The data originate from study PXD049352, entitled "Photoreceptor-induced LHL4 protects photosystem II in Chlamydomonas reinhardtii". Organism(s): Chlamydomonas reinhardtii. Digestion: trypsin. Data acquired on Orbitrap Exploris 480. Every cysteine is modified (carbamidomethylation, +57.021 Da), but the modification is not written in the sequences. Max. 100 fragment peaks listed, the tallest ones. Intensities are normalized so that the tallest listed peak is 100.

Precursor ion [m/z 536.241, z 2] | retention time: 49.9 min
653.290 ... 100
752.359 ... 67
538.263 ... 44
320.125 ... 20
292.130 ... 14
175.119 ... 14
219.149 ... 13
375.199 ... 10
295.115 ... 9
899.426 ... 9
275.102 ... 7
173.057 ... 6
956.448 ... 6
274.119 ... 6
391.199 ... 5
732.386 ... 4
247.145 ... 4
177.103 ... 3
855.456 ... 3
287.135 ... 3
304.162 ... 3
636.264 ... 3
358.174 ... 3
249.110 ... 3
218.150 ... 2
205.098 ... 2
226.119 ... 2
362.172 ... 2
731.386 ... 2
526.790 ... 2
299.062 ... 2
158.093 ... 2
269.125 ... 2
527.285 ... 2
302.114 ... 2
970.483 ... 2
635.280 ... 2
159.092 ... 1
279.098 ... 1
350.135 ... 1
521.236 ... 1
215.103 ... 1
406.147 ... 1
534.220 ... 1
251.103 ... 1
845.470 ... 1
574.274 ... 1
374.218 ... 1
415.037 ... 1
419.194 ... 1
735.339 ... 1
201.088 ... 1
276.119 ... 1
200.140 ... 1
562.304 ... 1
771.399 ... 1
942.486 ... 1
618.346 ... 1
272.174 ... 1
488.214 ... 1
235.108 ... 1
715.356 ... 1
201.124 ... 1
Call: N[Deamidated]GFVDYAER, 0.99
Elemental formula: C47H66N12O17
Matched intensity: 84%
Bonds covered: 8 of 8
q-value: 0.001
From protein: Lhc-like protein Lhl2 (Lhl2, Q5W9T3)
Residues: 60-68
Observed mass: 1070.467 Da
Peak annotations: y1-NH3 (158.093), b2 (173.057), y1 (175.119), int. GF-CO (177.103), int. AE (201.088), int. GF (205.098), int. VD (215.103), int. FV-CO (219.149), int. YA (235.108), int. FV (247.145), int. DY-CO (251.103), int. DY (279.098), y2-NH3 (287.135), a3 (292.130), b3-H2O (302.114), y2 (304.162), b3 (320.125), int. DYA (350.135), y3-NH3 (358.174), int. FVD (362.172), y3 (375.199), a4 (391.199), b4 (419.194), y4-NH3 (521.236), b5 (534.220), y4 (538.263), y5-H2O (635.280), y5-NH3 (636.264), y5 (653.290), y6-NH3 (735.339), y6 (752.359), y7 (899.426), y8 (956.448)